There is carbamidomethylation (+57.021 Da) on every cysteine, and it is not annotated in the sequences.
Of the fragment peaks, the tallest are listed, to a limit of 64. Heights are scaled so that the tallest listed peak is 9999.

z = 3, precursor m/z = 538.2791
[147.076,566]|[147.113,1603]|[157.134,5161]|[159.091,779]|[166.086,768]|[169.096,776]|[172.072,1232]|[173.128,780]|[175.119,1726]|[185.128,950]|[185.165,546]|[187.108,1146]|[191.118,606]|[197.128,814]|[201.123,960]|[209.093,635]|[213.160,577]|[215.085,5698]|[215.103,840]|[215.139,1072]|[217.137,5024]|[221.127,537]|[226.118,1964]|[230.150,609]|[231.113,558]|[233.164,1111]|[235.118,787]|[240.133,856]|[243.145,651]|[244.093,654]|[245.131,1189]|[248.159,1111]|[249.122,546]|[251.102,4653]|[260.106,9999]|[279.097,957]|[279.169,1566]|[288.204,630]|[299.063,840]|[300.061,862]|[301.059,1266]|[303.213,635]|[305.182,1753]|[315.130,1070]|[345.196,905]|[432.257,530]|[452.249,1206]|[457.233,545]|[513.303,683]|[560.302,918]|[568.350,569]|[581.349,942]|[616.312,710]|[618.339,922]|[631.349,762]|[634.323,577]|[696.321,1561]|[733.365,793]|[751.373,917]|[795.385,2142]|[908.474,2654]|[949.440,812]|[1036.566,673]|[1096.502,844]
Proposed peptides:
  AIDYNKLVDEFGTK - 0.99
Chemical formula: C73H113N17O24
Theoretical neutral mass: 1611.8144 Da
Matched intensity: 22%
Backbone bonds with an ion: 9 of 13
Source protein: Tryptophan--tRNA ligase, cytoplasmic (MMYC01_203168, A0A175W1R1)
Peak assignments: 147.113: y1, 157.134: a2, 185.128: b2, 230.150: y2-H2O, 248.159: y2, 305.182: y3, 452.249: y4, 696.321: y6, 795.385: y7, 908.474: y8, 1036.566: y9

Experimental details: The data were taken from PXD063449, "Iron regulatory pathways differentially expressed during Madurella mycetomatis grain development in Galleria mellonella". In terms of species, the sample is from Madurella mycetomatis. Experimental condition: strain: MM55; material: mycelia; treatment: iron limitation; time: 7 days; medium: iron-deplete yeast nitrogen base with glucose and glutamine, pH 6.5; extract: SDS lysate, FASP tryptic digest. Protease for the digest: trypsin. Measured on Q Exactive (HCD).